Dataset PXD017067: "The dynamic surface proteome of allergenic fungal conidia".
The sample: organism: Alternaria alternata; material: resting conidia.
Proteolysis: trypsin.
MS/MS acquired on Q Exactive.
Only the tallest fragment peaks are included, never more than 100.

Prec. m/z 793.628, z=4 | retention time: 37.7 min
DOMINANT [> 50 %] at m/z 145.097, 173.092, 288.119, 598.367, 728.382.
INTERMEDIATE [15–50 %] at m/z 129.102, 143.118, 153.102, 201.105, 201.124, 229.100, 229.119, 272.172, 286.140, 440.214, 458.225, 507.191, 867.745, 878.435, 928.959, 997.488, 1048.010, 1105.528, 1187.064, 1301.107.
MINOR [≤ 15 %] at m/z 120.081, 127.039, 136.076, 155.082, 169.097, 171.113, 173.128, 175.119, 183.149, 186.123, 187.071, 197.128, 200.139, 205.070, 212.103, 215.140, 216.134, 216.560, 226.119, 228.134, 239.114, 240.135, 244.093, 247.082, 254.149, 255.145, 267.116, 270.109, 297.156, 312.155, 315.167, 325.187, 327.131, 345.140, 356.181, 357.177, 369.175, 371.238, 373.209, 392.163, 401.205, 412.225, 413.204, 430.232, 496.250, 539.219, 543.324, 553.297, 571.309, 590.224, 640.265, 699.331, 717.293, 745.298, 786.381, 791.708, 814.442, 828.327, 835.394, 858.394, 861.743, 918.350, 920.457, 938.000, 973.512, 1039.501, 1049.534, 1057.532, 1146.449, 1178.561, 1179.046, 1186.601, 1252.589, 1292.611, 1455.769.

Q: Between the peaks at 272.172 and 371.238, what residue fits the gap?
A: Peak-to-peak difference 99.066; matches valine (V), residue mass 99.068.

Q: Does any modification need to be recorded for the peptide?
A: Negative.

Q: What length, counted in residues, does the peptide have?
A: It has 28 residues.

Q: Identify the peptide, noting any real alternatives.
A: TADLGIPMYDTHTGQDIRENETDNIVPR
Confidence: 0.99
Also possible: n/a

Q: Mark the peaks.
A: [(136.076, "Y immonium"), (143.118, "int LG-CO"), (145.097, "a2"), (155.082, "b2-H2O"), (171.113, "int LG"), (173.092, "b2"), (175.119, "y1"), (186.123, "y3++"), (187.071, "int AD"), (197.128, "int VP"), (200.139, "int NI-CO"), (201.105, "int PM-CO"), (201.124, "int DL-CO"), (228.134, "int NI"), (229.100, "int PM"), (229.119, "int DL"), (239.114, "int TH"), (244.093, "int QD"), (255.145, "y2-NH3"), (270.109, "b3-H2O"), (272.172, "y2"), (286.140, "int DLG"), (288.119, "b3"), (327.131, "int NET-H2O"), (345.140, "int NET"), (357.177, "int QDI"), (371.238, "y3"), (373.209, "a4"), (392.163, "int PMY"), (401.205, "b4"), (430.232, "a5"), (440.214, "b5-H2O"), (458.225, "b5"), (507.191, "int PMYD"), (553.297, "b6-H2O"), (571.309, "b6"), (598.367, "y5"), (728.382, "y12++"), (745.298, "int PMYDTH"), (791.708, "y20+++"), (814.442, "y7"), (835.394, "y21+++"), (867.745, "y22+++"), (878.435, "y15++"), (928.959, "y16++"), (997.488, "y17++"), (1048.010, "y18++"), (1057.532, "y9"), (1105.528, "y19++"), (1187.064, "y20++"), (1252.589, "y21++"), (1301.107, "y22++"), (1455.769, "y12")]

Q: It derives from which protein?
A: Fatty acid synthase subunit beta (AA0117_g9907, A0A177DWF7, Alternaria alternata), residues 458 to 485.